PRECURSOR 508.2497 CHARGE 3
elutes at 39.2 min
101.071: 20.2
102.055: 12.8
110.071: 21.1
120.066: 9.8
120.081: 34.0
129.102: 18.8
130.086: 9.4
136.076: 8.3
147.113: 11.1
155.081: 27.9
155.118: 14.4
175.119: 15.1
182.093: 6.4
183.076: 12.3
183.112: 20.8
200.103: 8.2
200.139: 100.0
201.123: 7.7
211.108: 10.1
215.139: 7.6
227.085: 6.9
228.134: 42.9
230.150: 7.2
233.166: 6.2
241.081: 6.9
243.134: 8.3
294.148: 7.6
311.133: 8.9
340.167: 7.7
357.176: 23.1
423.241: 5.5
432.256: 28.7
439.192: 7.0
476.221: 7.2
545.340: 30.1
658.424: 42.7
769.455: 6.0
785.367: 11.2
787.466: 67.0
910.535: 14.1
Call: QAQEFIDHFIM(ox)K
Confidence: 90%
Molecular formula: C69H103N17O20S; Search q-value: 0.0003
Annotation:
- 147.113: y1
- 294.148: y2
- 200.103: b2
- 129.102: y1-H2O
- 130.086: y1-NH3
- 230.150: y2-CH4SO
- 182.093: b2-H2O
- 183.076: b2-NH3
- 311.133: b3-NH3
- 439.192: b4-H2O
- 476.221: b8-H2O++
- 101.071: a1
- 102.055: E immonium
- 110.071: H immonium
- 120.081: F immonium
Probably co-isolated: NLELLSVAR (2+, m/z 507.80): y1 175.119, b2 228.134, b3 357.176, y4 432.256, y5 545.340, y6 658.424, y7 787.466

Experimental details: The peptides result from digestion with trypsin. The fragmentation method was HCD, and the measurements were made on Q Exactive HF.